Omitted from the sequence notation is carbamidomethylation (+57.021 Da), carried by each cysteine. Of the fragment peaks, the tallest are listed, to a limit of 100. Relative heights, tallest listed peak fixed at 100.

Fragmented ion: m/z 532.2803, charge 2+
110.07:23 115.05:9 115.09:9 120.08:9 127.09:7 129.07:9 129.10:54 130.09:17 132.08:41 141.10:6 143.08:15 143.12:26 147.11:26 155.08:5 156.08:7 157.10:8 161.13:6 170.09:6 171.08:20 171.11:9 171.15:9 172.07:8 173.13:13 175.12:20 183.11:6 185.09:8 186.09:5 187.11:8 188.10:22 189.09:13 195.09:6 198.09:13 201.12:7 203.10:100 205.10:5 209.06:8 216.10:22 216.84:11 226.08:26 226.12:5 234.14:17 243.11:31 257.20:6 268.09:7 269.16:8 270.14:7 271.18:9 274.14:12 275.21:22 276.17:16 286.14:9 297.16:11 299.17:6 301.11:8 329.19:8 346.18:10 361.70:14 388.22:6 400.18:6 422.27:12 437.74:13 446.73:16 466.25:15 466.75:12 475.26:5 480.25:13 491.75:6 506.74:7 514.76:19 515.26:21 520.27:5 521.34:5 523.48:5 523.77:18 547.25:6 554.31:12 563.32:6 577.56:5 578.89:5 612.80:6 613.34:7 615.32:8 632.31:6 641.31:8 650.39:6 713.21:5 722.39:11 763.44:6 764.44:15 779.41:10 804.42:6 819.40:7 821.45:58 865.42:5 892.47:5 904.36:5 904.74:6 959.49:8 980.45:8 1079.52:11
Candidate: NQGNEVFKK
Confidence: 0.99
Other candidates: n/a
Mods: none; Calculated monoisotopic mass: 1062.5458 Da; Share of listed intensity explained: 27%; Bonds covered: 7 of 8; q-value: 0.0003; Protein match: Molecular co-chaperone STI1 (A0A0F7SZ19)
What each peak is:
ion	m/z
imm F	120.08
y(1)-H2O	129.10
y(1)-NH3	130.09
y(1)	147.11
b(2)-NH3	226.08
b(2)	243.11
y(2)-H2O	257.20
y(2)	275.21
GNE internal	301.11
GNEV internal	400.18
y(3)	422.27
y(8)-H2O²⁺	466.25
y(8)-NH3²⁺	466.75
y(8)²⁺	475.26
y(4)	521.34
p-NH3²⁺	523.77
y(5)	650.39
y(7)-NH3	804.42
y(7)	821.45

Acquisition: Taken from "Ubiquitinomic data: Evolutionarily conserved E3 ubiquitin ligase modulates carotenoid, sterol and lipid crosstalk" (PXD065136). The analysed material came from Phaffia rhodozyma. Conditions of this sample: strain: CBS 6938; material: cells; time: 12 h culture; extract: K-ε-GG ubiquitin remnant peptide enrichment. Digested with trypsin. MS instrument: Q Exactive HF-X | fragmentation: HCD.